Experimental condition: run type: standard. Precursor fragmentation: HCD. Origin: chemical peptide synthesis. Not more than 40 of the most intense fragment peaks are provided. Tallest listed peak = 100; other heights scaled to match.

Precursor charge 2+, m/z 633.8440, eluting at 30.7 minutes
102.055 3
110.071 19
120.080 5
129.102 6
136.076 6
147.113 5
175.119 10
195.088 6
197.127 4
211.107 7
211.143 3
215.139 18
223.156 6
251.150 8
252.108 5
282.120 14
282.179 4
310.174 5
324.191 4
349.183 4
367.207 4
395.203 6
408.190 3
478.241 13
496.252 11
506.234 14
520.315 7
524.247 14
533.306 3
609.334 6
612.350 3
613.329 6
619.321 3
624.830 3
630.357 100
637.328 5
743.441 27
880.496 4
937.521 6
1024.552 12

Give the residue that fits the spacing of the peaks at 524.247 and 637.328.
For a gap of 113.081, the match is leucine or isoleucine (L/I), with residue mass 113.084.

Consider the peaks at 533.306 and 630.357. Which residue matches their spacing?
Subtraction gives 97.051, which matches the residue mass of proline (P) (97.053).

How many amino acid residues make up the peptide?
12 amino acid residues.

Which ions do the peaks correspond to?
102.055: a_1
110.071: Imm-H
175.119: y_1
195.088: int(GH)
211.143: int(LP)
215.139: a_2
223.156: int(HL-CO)
251.150: int(HL)
282.120: int(SGH)
282.179: int(LPA)
349.183: y_3
395.203: int(LSGH)
496.252: a_5
506.234: b_5-H2O
524.247: b_5
533.306: y_5
609.334: a_6
612.350: y_6-H2O
613.329: y_6-NH3
619.321: b_6-H2O
630.357: y_6
637.328: b_6
743.441: y_7
880.496: y_8
937.521: y_9
1024.552: y_10

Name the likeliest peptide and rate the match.
ELSGHLPALSSR, probability 0.99

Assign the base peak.
Ion y_6 is the peak at m/z 630.357: the last 6 residues (PALSSR), charge 1+.